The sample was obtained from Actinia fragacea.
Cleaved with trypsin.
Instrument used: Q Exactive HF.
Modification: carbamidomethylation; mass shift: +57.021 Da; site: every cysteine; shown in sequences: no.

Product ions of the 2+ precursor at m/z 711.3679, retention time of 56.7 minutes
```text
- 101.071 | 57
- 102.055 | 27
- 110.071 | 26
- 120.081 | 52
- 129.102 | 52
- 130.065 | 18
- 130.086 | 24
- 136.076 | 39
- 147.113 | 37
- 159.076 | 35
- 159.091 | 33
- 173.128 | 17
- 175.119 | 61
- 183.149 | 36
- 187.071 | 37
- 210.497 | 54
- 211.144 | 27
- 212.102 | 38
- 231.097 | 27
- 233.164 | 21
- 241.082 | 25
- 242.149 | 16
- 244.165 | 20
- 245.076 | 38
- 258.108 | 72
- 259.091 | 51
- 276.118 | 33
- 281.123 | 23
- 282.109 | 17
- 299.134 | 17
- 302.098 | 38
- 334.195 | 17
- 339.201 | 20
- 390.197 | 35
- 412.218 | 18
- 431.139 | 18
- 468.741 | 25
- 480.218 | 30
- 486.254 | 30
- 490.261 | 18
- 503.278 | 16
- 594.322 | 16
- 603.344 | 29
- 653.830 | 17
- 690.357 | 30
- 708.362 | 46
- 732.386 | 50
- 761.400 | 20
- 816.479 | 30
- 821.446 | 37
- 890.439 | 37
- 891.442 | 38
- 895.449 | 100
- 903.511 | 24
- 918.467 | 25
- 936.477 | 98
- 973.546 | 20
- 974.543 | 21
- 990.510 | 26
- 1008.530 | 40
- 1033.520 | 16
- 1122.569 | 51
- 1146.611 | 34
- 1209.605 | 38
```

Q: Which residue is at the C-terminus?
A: Glutamate (E).

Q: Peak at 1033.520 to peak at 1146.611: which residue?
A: A gap of 113.091 fits leucine or isoleucine (L/I), residue mass 113.084.

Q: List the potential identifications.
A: TELLHNIDPLQE
Certainty: 99%
Other candidates: n/a

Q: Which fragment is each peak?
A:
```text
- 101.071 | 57 imm(Q)
- 102.055 | 27 imm(E)
- 110.071 | 26 imm(H)
- 120.081 | 52 ?
- 129.102 | 52 ?
- 130.065 | 18 ?
- 130.086 | 24 ?
- 136.076 | 39 ?
- 147.113 | 37 ?
- 159.076 | 35 ?
- 159.091 | 33 ?
- 173.128 | 17 ?
- 175.119 | 61 ?
- 183.149 | 36 ?
- 187.071 | 37 ?
- 210.497 | 54 ?
- 211.144 | 27 ?
- 212.102 | 38 ?
- 231.097 | 27 b2
- 233.164 | 21 ?
- 241.082 | 25 ?
- 242.149 | 16 ?
- 244.165 | 20 ?
- 245.076 | 38 ?
- 258.108 | 72 y2-18
- 259.091 | 51 y2-17
- 276.118 | 33 y2
- 281.123 | 23 ?
- 282.109 | 17 ?
- 299.134 | 17 ?
- 302.098 | 38 ?
- 334.195 | 17 ?
- 339.201 | 20 internal PLQ
- 390.197 | 35 ?
- 412.218 | 18 ?
- 431.139 | 18 ?
- 468.741 | 25 b8^2
- 480.218 | 30 internal HNID
- 486.254 | 30 y4
- 490.261 | 18 ?
- 503.278 | 16 ?
- 594.322 | 16 b5
- 603.344 | 29 ?
- 653.830 | 17 ?
- 690.357 | 30 b6-18
- 708.362 | 46 b6
- 732.386 | 50 ?
- 761.400 | 20 ?
- 816.479 | 30 ?
- 821.446 | 37 b7
- 890.439 | 37 ?
- 891.442 | 38 ?
- 895.449 | 100 ?
- 903.511 | 24 ?
- 918.467 | 25 b8-18
- 936.477 | 98 b8
- 973.546 | 20 ?
- 974.543 | 21 ?
- 990.510 | 26 ?
- 1008.530 | 40 ?
- 1033.520 | 16 b9
- 1122.569 | 51 ?
- 1146.611 | 34 b10
- 1209.605 | 38 ?
```

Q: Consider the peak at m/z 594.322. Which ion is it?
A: That peak, m/z 594.322, is b5: the first 5 residues (TELLH), charge 1+.

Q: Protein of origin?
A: Arylsulfatase B-like (LOC116291801, A0A6P8HQF9, Actinia tenebrosa), residues 357 to 368.